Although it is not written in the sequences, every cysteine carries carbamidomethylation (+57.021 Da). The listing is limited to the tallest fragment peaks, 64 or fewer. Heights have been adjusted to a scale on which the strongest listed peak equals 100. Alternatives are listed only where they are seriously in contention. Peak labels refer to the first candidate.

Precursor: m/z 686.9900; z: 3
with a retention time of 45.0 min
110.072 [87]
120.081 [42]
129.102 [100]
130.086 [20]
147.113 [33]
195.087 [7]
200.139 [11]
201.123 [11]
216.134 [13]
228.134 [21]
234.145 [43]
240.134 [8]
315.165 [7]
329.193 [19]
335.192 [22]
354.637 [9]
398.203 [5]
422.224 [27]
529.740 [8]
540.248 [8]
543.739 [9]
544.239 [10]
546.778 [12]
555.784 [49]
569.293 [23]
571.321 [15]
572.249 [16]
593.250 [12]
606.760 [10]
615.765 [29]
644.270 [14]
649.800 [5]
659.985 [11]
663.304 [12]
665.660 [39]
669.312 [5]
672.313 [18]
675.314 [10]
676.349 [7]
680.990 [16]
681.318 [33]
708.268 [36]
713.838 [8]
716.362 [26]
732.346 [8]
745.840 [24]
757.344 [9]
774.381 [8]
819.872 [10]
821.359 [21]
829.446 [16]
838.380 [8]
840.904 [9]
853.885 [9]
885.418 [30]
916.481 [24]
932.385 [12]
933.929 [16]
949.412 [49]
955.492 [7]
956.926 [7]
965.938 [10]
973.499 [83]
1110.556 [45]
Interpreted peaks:
m/z 110.072: Imm-H
m/z 120.081: Imm-F
m/z 129.102: y1-H2O+
m/z 130.086: y1-NH3+
m/z 147.113: y1+
m/z 195.087: int(HG)
m/z 201.123: int(SL)
m/z 216.134: y2-H2O+
m/z 234.145: y2+
m/z 315.165: b3+
m/z 335.192: y3+
m/z 354.637: b6++
m/z 398.203: b4-CH4SO+
m/z 422.224: y4+
m/z 543.739: b9++
m/z 544.239: b9++ isotope
m/z 546.778: y10-H2O++
m/z 555.784: y10++
m/z 569.293: y5+
m/z 572.249: b10++
m/z 606.760: b11-H2O++
m/z 615.765: b11++
m/z 644.270: b6-CH4SO+
m/z 663.304: b12-H2O++
m/z 665.660: precursor-CH4SO+++
m/z 672.313: b12++
m/z 676.349: y12++
m/z 680.990: precursor-H2O+++
m/z 681.318: precursor-NH3+++
m/z 708.268: b6+
m/z 716.362: y6+
m/z 745.840: b13++
m/z 821.359: b7+
m/z 829.446: y7+
m/z 853.885: b15-H2O++
m/z 885.418: b8-CH4SO+
m/z 916.481: y8+
m/z 932.385: b8-NH3+
m/z 949.412: b8+
m/z 955.492: y9-H2O+
m/z 956.926: b17++
m/z 965.938: y17++
m/z 973.499: y9+
m/z 1110.556: y10+
Best hit: KGEM[+15.9949]MDLQHGSLFFSTSK
Probability correct: 0.55
Other candidates: KGEMM[+15.9949]DLQHGSLFFSTSK (0.40)

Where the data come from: The sample is from Homo sapiens. Fragmentation method: HCD.